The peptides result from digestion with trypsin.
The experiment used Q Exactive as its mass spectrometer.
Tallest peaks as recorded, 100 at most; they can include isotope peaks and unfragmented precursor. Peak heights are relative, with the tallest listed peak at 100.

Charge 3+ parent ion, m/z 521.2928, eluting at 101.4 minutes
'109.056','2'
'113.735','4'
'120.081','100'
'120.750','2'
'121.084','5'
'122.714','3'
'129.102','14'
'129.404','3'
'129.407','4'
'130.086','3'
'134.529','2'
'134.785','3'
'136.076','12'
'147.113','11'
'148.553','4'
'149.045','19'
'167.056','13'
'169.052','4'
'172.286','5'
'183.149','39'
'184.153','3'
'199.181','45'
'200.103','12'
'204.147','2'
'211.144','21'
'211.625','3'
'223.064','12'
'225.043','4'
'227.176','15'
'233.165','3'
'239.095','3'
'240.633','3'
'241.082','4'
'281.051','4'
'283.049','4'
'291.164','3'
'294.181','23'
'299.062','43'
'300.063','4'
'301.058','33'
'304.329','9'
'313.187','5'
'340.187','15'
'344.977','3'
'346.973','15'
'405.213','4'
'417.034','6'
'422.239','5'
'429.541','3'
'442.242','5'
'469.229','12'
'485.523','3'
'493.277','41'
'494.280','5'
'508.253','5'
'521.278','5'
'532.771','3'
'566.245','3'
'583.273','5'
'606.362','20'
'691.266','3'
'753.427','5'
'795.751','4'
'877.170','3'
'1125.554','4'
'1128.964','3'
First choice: ILPLEENFLAQFK
Confidence in the match: 99%
Lower-ranked matches: none in contention
Mods: none
Chemical formula: C75H116N16O20
Calculated monoisotopic mass: 1560.8552 Da
Explained intensity: 60%
Backbone bonds with an ion: 8 of 12
Measured neutral mass: 1560.857 Da
Order not shown by the fragments: P3-L4, E5-N7
Identified fragments:
120.081 → imm. F
121.084 → imm. F isotope
129.102 → y1-H2O
130.086 → y1-NH3
147.113 → y1
183.149 → LP-CO internal
184.153 → LP-CO internal isotope
199.181 → a2
200.103 → AQ internal
211.144 → LP internal
211.625 → y3²⁺
227.176 → b2
294.181 → y2
313.187 → LAQ internal
340.187 → PLE internal
405.213 → y3-NH3
422.239 → y3
469.229 → PLEE internal
493.277 → y4
494.280 → y4 isotope
583.273 → PLEEN internal
606.362 → y5
753.427 → y6
1125.554 → y9